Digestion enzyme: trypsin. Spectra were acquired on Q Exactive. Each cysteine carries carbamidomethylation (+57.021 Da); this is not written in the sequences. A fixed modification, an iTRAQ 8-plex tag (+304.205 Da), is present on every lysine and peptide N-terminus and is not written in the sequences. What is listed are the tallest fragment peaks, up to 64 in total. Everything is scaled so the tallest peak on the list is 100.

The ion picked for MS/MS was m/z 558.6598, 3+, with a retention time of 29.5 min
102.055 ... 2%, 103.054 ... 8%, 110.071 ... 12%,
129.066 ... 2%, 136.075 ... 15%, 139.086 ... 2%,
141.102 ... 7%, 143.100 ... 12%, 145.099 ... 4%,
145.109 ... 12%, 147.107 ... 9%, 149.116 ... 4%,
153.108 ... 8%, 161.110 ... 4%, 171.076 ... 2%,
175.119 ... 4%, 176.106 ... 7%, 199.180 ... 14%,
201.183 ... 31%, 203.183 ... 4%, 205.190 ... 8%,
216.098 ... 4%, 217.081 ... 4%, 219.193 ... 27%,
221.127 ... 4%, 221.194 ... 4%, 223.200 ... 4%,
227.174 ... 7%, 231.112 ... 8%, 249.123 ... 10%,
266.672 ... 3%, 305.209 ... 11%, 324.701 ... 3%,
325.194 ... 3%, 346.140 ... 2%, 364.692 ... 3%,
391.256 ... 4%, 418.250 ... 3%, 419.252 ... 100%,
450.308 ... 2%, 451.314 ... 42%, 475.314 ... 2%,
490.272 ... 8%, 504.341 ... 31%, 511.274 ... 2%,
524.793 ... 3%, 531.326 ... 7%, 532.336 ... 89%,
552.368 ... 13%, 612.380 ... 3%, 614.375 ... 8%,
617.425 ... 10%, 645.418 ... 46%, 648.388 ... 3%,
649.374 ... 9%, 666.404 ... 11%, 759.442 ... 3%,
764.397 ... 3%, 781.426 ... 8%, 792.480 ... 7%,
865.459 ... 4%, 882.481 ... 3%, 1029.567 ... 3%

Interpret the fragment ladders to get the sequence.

With a charge of 3+, the precursor at m/z 558.6598 amounts to 1672.958 Da as a neutral molecule.

y ions, from the C-terminus, starting at water plus a proton (19.018):
y1 451.314: +432.296 = K(+304.21)
y2 552.368: +101.054 = T
y3 666.404: +114.036 = N
y4 781.426: +115.022 = D
y5 882.481: +101.055 = T
What remains between the final y ion and the whole peptide (MH+)? 791.48 = residues not identified by this step

b series | from N-terminus | start H+ (1.007):
b1 419.252: +418.245 = N with the terminal +304.21
b2 532.336: +113.084 = L/I
b3 645.418: +113.082 = L/I
b4 792.480: +147.062 = F

Match = NLLFTDNTK, mass (calc.) = 1672.961 Da. The steps do not tell L from I, so the letters chosen there are not shown by the ladders.

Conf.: near certain, 99%
Fragment annotation: internal LL-CO (199.180) | internal NT (216.098) | internal TD (217.081) | internal FT-CO (221.127) | internal LL (227.174) | internal FT-H2O (231.112) | internal FT (249.123) | cleaved tag (305.209) | y3-H2O++ (324.701) | y3-NH3++ (325.194) | a1 (391.256) | b1 (419.252) | y1 (451.314) | a2 (504.341) | b2 (532.336) | y2 (552.368) | a3 (617.425) | b3 (645.418) | y3-H2O (648.388) | y3-NH3 (649.374) | y3 (666.404) | y4-NH3 (764.397) | y4 (781.426) | b4 (792.480) | y5-NH3 (865.459) | y5 (882.481)